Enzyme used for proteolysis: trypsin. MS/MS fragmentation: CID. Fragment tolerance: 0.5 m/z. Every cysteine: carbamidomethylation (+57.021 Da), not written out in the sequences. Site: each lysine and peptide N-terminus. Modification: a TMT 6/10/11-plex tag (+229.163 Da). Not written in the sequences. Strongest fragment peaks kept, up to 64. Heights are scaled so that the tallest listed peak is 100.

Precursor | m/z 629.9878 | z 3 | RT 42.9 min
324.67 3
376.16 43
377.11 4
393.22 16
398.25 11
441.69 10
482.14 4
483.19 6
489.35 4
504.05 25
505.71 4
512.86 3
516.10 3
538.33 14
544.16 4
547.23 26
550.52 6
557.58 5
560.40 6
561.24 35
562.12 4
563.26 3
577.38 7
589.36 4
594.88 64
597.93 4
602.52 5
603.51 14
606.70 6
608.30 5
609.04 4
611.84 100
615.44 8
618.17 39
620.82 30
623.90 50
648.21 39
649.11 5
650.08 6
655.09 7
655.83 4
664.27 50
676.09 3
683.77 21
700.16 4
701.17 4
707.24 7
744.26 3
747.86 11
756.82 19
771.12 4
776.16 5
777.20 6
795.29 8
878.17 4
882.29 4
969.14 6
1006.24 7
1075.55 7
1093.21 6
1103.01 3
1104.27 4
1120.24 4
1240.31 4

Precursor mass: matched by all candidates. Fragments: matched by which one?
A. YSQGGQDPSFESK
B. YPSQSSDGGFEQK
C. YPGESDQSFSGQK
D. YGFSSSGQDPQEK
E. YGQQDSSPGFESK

C fits best. Count of matched b and y ions: 4 for A, 7 for B, 20 for C, 6 for D and 4 for E.

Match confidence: 0.99
Fragment assignments:
- b9-H2O²⁺, 611.84
- b10²⁺, 664.27
- parent-H2O³⁺, 623.90
- y1, 376.16
- y4, 648.21
- y3, 561.24
- b9²⁺, 620.82
- b3 or b8²⁺, 547.23
- y2 or b7²⁺, 504.05
- b11-H2O²⁺, 683.77
- b12²⁺, 756.82
- b1, 393.22
- b8-H2O²⁺, 538.33
- b12-H2O²⁺, 747.86
- y5²⁺, 398.25
- y6²⁺, 441.69
- y5, 795.29
- b7, 1006.24
- y9²⁺, 606.70
- y4 M+1, 649.11
- b9, 1240.31
- y3 M+1, 562.12
- y1 M+1, 377.11
- y3-NH3, 544.16
- b6, 878.17
- y7²⁺, 505.71
- y6, 882.29
- b4, 676.09